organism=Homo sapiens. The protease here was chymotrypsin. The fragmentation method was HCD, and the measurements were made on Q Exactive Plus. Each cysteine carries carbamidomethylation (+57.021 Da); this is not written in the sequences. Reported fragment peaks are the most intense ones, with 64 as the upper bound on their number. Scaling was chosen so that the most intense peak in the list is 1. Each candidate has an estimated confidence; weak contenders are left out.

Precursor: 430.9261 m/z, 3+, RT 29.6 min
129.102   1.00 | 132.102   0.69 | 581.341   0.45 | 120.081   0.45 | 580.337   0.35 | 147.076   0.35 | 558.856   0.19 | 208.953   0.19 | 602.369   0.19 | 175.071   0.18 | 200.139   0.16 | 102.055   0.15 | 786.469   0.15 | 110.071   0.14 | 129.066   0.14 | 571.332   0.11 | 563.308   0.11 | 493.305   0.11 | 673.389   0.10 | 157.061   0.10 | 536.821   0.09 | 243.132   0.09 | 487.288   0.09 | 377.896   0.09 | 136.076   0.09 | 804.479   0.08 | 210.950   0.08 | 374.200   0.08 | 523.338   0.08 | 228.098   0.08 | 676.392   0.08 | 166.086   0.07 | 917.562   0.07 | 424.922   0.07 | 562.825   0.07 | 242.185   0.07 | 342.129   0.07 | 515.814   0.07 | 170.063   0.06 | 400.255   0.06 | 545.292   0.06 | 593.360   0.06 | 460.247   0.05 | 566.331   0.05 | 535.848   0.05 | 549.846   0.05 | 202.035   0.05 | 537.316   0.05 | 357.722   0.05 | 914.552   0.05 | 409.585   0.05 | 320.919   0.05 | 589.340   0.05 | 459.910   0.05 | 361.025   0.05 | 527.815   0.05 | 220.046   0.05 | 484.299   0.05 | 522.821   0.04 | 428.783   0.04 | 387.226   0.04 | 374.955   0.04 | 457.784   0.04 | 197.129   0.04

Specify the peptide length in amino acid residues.
It has 12 residues.

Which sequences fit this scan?
SSAKIKLKSSEL - near certain

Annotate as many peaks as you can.
y1 +L at 132.10 | y5 at 563.31 | y6 +L at 676.39 | y7 +K at 804.48 | y8 +I at 917.56 | y9²⁺ +K at 523.34 | y10²⁺ +A at 558.86 | y11²⁺ +S at 602.37 | b2 +SS at 175.07 | b4 +AK at 374.20 | b5 +I at 487.29 | b8²⁺ +KLK at 428.78 | b10²⁺ +SS at 515.81 | b11²⁺ +E at 580.34 | y2-H2O at 243.13 | y5-H2O at 545.29 | y7-H2O at 786.47 | y10-H2O²⁺ at 549.85 | y11-H2O²⁺ at 593.36 | b2-H2O at 157.06 | b3-H2O at 228.10 | b11-H2O²⁺ at 571.33 | a2 at 147.08 | precursor-H2O³⁺ at 424.92 | int. AK at 200.14 | int. KI at 242.19 | int. SAKI at 400.26 | immonium E at 102.06